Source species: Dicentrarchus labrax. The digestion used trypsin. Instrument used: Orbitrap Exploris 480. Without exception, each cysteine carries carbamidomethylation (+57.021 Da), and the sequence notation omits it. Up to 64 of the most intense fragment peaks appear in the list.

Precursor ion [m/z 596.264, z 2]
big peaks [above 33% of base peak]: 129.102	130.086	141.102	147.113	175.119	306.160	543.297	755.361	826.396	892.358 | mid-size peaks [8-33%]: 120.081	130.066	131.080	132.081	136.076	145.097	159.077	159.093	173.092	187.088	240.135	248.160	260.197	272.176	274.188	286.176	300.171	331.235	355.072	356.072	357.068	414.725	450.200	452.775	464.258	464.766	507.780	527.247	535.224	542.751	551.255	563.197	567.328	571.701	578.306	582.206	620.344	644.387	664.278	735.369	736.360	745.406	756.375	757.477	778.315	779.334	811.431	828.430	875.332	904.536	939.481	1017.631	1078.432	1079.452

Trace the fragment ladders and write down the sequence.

For precursor m/z 596.264 and charge 2+: neutral mass 1190.513 Da.

The y ions, taken from the C-terminus, build up from water plus a proton (19.018):
y1 175.119: +156.101 = R
y2 306.160: +131.041 = M
y4 535.224: +229.064 = possibly D + N (order not shown)
y5 664.278: +129.054 = E
y6 778.315: +114.037 = N
y7 892.358: +114.043 = N
y8 1078.432: +186.074 = W
Last y -> MH+ (whole peptide): 113.09 = L/I

So far the sequence reads LWNNE[229.064]MR, with masses in place of the unread parts. Leu and Ile weigh the same, so both are written L.

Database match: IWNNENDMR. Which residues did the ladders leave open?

ND weighs 229.070, for the gap of 229.064.
The whole peptide comes to 1190.514 Da, against 1190.513 measured.

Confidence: very strong
Marked peaks:
892.358  y7
306.160  y2
175.119  y1
159.093  imm W
272.176  a2
778.315  y6
1078.432  y8
875.332  y7-NH3
300.171  b2
535.224  y4
664.278  y5